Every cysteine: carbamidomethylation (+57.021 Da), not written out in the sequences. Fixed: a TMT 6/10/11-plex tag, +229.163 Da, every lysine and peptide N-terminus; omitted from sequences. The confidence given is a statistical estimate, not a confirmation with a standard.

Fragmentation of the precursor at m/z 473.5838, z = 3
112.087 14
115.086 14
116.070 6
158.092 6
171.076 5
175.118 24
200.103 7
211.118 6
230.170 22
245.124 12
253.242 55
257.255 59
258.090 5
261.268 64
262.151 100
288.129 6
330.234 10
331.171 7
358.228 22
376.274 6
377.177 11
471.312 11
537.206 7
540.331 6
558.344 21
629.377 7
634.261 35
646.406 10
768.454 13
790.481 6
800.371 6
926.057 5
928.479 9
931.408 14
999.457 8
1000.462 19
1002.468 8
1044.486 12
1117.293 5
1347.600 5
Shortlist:
1. QISARPCN(deam)SR (prob. 99%)
PTMs: deamidation on N8
Calculated monoisotopic mass: 1417.7299 Da
Mass error: -0.2 ppm
Matched intensity: 53%
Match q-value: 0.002
Taxon: Mytilus galloprovincialis
Order not fixed by the main ion series: none
What each peak is:
| m/z | ion |
|---|---|
| 175.118 | y1 |
| 262.151 | y2 |
| 377.177 | y3 |
| 537.206 | y4 |
| 634.261 | y5 |
| 358.228 | b1 |
| 471.312 | b2 |
| 558.344 | b3 |
| 629.377 | b4 |
| 158.092 | y1-17 |
| 245.124 | y2-17 |
| 931.408 | y8-17 |
| 1044.486 | y9-17 |
| 540.331 | b3-18 |
| 768.454 | b5-17 |
| 330.234 | a1 |
| 258.090 | internal PC |
| 112.087 | immonium R-17 |
| 230.170 | tag ion |

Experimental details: Sample source (organism): Mytilus galloprovincialis. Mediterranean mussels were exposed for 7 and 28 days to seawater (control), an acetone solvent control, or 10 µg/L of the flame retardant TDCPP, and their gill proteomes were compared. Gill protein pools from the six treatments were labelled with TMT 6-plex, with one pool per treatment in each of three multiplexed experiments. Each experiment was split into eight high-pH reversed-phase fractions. Conditions of this sample: run type: fraction series; material: gills; mixed conditions: control, solvent control (acetone) and TDCPP 10 µg/L at 7 and 28 days; extract: high pH reversed-phase peptide fraction; fraction: fraction 4. The peptides come from proteins digested with trypsin. The measurements were made on LTQ Orbitrap Elite.